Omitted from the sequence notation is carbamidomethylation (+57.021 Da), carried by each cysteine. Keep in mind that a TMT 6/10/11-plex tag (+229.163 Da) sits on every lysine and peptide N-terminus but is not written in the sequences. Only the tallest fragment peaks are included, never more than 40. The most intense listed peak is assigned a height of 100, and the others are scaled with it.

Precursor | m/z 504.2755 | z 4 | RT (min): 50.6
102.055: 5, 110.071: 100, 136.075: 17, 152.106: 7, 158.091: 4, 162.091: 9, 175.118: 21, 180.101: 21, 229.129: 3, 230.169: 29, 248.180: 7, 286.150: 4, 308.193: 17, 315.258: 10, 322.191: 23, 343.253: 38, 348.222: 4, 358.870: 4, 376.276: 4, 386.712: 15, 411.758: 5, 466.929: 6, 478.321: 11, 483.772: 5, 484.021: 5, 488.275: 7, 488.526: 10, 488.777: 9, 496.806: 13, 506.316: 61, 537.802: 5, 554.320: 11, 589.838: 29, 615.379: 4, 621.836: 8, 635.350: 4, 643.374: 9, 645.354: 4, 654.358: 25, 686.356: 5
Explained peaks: immonium E 102.055, immonium H 110.071, immonium Y 136.075, y1-NH3 158.091, y1 175.118, intact tag 230.169, a1 315.258, b3++ 322.191, b1 343.253, b4++ 386.712, a2 478.321, parent-CH4SO++++ 488.275, parent-CH4SO++++ iso1 488.526, parent-CH4SO++++ iso2 488.777, b2 506.316, y8-CH4SO++ 589.838, a3 615.379, y8++ 621.836, y5-CH4SO 635.350, b3 643.374, y9-CH4SO++ 654.358, y9++ 686.356
Candidate sequences:
1) LYHEADKTYM[Oxidation]LR | 0.90
Chemical formula: C85[13C]8H146N20[15N]2O25S
Share of listed intensity explained: 77%
Cleavages seen: 5 of 11
Protein: TIP41-like protein (Tiprl, Q8BH58)
Position in protein: 201-212
Protein's organism: Mus musculus
Measured neutral mass: 2013.073 Da
Residues whose order the peaks leave open: A5-L11

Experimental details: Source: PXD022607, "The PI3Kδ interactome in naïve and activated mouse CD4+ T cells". The sample is from Mus musculus. The sample: material: CD4+ T cell blasts; extract: streptavidin affinity purification; mixed: p110δ-AviTag vs control pull-down, unstimulated vs TCR-stimulated. Digestion was done with trypsin. The instrument was Q Exactive Plus, and the fragmentation method was HCD.